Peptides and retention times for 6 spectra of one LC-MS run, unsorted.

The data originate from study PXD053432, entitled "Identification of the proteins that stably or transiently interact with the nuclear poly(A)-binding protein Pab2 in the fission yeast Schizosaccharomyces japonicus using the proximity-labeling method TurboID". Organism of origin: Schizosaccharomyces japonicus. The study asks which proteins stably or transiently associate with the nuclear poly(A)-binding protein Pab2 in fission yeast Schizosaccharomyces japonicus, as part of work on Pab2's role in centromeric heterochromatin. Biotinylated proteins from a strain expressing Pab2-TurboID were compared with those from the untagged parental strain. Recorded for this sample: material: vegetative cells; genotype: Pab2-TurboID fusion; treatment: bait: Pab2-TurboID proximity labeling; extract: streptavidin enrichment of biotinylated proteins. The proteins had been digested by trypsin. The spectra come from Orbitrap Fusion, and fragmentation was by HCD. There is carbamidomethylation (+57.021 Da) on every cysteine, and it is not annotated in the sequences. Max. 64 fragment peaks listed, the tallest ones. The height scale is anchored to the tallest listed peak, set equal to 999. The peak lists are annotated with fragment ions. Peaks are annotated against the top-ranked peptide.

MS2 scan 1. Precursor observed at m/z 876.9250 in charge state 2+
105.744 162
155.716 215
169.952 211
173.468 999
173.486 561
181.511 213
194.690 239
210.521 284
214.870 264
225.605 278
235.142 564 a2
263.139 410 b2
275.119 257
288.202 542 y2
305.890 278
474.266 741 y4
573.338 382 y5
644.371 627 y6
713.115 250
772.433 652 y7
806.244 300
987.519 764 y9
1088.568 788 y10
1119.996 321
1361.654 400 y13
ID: VYEGSETSQQAVADLR, secure, 99%
Recorded at 32.1 min

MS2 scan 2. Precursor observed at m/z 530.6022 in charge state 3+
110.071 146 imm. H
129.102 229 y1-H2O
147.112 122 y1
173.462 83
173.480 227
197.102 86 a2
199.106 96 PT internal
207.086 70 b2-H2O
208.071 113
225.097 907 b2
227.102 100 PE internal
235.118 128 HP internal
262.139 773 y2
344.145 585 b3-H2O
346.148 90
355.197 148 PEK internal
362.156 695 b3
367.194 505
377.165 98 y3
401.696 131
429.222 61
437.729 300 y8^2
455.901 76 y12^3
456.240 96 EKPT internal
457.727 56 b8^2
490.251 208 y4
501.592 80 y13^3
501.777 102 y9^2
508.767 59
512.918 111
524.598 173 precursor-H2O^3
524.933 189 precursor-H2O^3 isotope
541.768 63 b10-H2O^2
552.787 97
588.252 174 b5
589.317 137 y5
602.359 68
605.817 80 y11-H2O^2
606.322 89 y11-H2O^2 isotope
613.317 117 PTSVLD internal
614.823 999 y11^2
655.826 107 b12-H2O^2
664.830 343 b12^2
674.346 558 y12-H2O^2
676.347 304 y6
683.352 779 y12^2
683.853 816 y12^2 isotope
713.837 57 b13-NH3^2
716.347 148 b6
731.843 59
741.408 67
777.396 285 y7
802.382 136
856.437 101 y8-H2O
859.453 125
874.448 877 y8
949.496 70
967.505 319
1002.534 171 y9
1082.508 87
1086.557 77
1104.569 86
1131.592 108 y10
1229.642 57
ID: SHHPEKPTSVLDDK, secure, 99%
Recorded at 19.2 min

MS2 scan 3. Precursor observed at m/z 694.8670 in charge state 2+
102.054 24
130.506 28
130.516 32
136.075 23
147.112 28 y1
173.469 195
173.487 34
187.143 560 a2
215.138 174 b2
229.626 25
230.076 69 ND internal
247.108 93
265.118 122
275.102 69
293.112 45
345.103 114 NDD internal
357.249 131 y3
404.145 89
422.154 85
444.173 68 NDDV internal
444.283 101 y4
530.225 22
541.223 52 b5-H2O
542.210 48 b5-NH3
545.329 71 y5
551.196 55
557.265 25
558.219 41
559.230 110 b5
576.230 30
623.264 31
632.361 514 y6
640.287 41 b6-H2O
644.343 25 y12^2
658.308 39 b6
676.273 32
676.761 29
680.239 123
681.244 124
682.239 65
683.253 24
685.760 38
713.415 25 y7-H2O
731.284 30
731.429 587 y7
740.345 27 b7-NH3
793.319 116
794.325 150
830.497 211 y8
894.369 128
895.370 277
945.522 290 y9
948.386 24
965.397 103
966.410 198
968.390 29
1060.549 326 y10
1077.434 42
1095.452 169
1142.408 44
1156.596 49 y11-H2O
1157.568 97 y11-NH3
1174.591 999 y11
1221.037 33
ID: TLNDDVVSTSPIK, secure, 99%
Recorded at 33.7 min

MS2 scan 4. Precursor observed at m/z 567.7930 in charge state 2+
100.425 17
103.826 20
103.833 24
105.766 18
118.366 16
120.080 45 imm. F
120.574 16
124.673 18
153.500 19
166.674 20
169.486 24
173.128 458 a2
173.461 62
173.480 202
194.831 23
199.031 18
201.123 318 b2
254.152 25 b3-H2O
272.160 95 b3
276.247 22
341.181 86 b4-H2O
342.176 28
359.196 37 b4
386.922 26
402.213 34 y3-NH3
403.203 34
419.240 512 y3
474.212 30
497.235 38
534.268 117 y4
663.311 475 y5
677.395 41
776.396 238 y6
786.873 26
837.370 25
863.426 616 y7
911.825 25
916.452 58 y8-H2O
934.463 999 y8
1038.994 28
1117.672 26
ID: SLASIEDPFR, secure, 99%
Recorded at 44.7 min

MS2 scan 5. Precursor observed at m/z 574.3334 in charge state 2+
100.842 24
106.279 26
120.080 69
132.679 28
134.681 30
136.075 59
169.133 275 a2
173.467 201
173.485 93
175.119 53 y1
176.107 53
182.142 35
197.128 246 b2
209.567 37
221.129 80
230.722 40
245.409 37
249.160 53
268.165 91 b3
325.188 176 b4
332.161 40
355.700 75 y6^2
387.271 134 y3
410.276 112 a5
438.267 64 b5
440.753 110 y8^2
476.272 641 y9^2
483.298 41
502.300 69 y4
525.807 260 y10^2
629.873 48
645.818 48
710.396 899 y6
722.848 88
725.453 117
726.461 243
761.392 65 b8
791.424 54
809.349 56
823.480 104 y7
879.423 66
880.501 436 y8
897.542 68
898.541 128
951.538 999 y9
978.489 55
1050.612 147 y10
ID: PVAGIHADLVR, secure, 99%
Recorded at 39.0 min

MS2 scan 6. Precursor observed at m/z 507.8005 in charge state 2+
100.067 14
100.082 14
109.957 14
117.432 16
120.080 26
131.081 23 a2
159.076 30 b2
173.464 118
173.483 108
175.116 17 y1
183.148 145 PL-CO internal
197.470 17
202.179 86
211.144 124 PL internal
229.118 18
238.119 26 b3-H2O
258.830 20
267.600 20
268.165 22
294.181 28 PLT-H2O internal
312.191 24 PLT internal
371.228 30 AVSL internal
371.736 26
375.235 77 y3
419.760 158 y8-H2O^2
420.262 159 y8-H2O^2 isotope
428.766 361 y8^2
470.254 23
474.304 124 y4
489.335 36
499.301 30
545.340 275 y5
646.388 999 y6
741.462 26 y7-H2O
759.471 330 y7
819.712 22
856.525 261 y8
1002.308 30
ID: ASPLTAVSLR, secure, 99%
Recorded at 36.6 min